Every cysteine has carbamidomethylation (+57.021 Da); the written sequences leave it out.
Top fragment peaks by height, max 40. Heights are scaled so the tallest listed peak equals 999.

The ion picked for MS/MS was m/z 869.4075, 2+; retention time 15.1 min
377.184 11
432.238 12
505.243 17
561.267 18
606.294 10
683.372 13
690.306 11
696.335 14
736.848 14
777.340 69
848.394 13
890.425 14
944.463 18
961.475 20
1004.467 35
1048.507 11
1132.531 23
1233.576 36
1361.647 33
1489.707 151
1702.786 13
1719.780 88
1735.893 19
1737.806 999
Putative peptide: TFQGATQNLSEEEQR, 99%
Molecular formula: C71H112N22O29
Precursor error: +2.2 ppm
Share of listed intensity explained: 90%
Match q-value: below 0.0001
Peak labels:
377.184 11 b3
432.238 12 ?
505.243 17 b5
561.267 18 y4
606.294 10 b6
683.372 13 ?
690.306 11 y5
696.335 14 ?
736.848 14 y13-NH3^2+
777.340 69 y6
848.394 13 b8
890.425 14 y7
944.463 18 b9-NH3
961.475 20 b9
1004.467 35 y8
1048.507 11 b10
1132.531 23 y9
1233.576 36 y10
1361.647 33 y12
1489.707 151 y13
1702.786 13 ?
1719.780 88 ?
1735.893 19 ?
1737.806 999 parent

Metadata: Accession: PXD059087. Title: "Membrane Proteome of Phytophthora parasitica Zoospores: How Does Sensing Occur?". The biological source of the sample is Phytophthora nicotianae. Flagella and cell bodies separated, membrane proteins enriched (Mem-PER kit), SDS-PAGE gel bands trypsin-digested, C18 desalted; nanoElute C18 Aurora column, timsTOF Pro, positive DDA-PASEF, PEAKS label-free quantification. The sample: material: zoospore flagella membrane fraction; time: zoospore stage; medium: V8 liquid medium, then 2% water agar for 7 days, zoospores released in water; extract: membrane-enriched (Mem-PER), SDS-PAGE gel band in-gel tryptic digest. Proteolysis was carried out with trypsin. Data were collected on timsTOF Pro.